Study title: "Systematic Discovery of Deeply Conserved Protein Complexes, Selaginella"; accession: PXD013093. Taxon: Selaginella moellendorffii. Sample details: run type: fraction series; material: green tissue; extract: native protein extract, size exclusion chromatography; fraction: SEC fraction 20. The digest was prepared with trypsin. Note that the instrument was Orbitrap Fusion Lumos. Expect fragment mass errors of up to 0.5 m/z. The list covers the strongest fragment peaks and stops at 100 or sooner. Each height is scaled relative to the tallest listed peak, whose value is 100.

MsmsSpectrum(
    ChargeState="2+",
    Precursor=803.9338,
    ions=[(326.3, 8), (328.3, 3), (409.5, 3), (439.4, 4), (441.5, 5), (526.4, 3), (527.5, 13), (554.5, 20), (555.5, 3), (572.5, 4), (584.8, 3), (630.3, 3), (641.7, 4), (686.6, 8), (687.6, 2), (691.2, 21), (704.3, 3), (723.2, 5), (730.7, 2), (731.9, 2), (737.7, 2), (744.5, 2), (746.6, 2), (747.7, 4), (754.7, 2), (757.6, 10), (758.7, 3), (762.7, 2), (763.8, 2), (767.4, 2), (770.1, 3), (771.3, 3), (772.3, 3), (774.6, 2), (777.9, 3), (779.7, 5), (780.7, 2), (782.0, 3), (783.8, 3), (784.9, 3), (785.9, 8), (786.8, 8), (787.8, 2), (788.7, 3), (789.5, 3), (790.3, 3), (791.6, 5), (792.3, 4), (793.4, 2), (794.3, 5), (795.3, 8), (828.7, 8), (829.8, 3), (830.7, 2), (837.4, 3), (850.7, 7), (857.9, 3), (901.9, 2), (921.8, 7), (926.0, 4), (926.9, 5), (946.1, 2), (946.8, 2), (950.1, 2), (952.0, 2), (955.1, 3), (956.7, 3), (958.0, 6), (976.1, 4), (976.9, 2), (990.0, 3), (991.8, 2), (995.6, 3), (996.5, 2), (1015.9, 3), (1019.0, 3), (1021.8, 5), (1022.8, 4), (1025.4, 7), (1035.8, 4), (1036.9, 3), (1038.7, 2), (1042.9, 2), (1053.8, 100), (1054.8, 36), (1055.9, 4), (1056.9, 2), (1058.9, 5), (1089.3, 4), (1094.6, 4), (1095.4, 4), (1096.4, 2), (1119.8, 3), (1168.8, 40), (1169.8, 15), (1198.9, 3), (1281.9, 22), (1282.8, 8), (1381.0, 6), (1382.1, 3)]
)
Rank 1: ILVLDPQAANYFSR, near certain
Molecular formula: C74H115N19O21
Matched intensity: 60%
Bonds covered: 10 of 13
Organism: Selaginella moellendorffii
Order not fixed by the main ion series: F12-R14
Matched peaks: 409.5 -> y3 | 572.5 -> y4 | 686.6 -> y5 | 757.6 -> y6 | 828.7 -> y7 | 956.7 -> y8 | 1053.8 -> y9 | 527.5 -> y9^2+ | 1168.8 -> y10 | 1281.9 -> y11 | 1381.0 -> y12 | 691.2 -> y12^2+ | 326.3 -> b3 | 554.5 -> b5 | 779.7 -> b7 | 850.7 -> b8 | 921.8 -> b9 | 1198.9 -> b11 | 762.7 -> b7-17 | 687.6 -> y5 isotope | 758.7 -> y6 isotope | 780.7 -> b7 isotope | 829.8 -> y7 isotope | 1054.8 -> y9 isotope | 1169.8 -> y10 isotope | 1282.8 -> y11 isotope | 1382.1 -> y12 isotope